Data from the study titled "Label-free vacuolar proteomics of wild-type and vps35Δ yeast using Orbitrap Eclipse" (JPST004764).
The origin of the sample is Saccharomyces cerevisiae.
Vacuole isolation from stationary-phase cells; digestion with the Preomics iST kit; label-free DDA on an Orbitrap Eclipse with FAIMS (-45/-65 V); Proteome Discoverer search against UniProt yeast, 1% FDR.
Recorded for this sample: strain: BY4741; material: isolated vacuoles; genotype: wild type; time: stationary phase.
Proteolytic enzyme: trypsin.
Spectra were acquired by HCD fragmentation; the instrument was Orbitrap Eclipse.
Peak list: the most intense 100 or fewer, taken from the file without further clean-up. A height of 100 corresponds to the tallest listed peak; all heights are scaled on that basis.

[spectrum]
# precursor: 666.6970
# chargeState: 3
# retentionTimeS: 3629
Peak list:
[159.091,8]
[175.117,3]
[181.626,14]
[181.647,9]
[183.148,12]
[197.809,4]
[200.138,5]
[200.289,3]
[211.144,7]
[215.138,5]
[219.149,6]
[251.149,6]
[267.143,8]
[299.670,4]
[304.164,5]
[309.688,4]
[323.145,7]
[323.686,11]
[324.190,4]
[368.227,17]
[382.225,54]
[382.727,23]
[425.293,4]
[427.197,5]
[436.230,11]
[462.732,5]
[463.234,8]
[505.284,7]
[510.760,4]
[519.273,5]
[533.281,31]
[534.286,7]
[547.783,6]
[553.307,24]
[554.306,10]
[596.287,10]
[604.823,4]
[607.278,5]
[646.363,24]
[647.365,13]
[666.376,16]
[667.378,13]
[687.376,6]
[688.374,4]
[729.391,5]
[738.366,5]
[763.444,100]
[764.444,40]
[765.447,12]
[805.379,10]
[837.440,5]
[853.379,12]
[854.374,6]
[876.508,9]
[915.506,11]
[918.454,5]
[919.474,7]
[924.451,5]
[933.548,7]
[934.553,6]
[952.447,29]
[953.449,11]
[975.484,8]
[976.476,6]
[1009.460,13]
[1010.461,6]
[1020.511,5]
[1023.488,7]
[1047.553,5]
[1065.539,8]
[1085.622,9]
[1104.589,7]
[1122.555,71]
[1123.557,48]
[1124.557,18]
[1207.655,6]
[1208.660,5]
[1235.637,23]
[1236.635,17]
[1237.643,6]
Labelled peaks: y3 368.227, y5 553.307, y7 763.444, y7++ 382.225, y9 933.548, b8 853.379, b8++ 427.197, b9 952.447, b10 1065.539, b11 1122.555, b12 1235.637, a9 924.451, internal-LP-CO 183.148, internal-LP 211.144, internal-HI 251.149, internal-GQH 323.145, internal-IGQH 436.230, internal-PIGQH 533.281, internal-PIGQHI 646.363, y7++ isotope 382.727, internal-PIGQH isotope 534.286, y5 isotope 554.306, internal-PIGQHI isotope 647.365, y7 isotope 764.444, y7 2nd isotope 765.447, y9 isotope 934.553, b9 isotope 953.449, b11 isotope 1123.557, b11 2nd isotope 1124.557, b12 isotope 1236.635, b12 2nd isotope 1237.643
Leading candidate: FGLPHADDVLGLPIGQHIV 0.90
Modified residues: none; Elemental formula: C93H144N24O25; Precursor mass error: -2.1 ppm; Bond coverage: 7 of 18; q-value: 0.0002; Protein match: NADH-cytochrome b5 reductase 1 (CBR1, P38626); Order not shown by the fragments: F1-D8, P13-I14, G15-Q16, H17-V19